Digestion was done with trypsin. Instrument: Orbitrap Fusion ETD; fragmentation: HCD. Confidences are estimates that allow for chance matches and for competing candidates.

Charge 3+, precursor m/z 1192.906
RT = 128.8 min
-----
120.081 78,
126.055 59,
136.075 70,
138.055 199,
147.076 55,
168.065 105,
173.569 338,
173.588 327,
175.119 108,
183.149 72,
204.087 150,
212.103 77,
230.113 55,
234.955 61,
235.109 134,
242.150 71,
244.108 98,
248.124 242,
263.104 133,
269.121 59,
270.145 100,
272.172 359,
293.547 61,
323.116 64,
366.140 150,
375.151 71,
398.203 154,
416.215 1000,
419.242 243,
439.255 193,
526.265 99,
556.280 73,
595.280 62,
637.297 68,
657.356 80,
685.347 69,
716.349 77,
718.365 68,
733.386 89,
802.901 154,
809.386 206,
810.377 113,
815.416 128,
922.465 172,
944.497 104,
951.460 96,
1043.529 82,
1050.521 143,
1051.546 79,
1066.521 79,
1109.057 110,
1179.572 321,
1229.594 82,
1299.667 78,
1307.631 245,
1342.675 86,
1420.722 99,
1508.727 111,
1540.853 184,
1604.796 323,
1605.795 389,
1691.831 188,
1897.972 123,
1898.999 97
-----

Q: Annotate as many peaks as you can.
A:
- 120.081: imm. F
- 136.075: imm. Y
- 175.119: y1
- 235.109: a2
- 263.104: b2
- 272.172: y2
- 419.242: y3
- 439.255: internal PLLD
- 526.265: internal PNNSL
- 733.386: b6
- 802.901: y13^2+
- 809.386: y6
- 922.465: y7
- 1050.521: y8
- 1066.521: b9
- 1109.057: y19^2+
- 1179.572: y9
- 1229.594: b10
- 1307.631: y10
- 1420.722: y11
- 1604.796: y13
- 1605.795: y13 isotope
- 1691.831: y14

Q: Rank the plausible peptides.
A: DFFPLLDFAYMPNNSLSPSLQEQLC(+45.99)QLFPR (very high, 99%)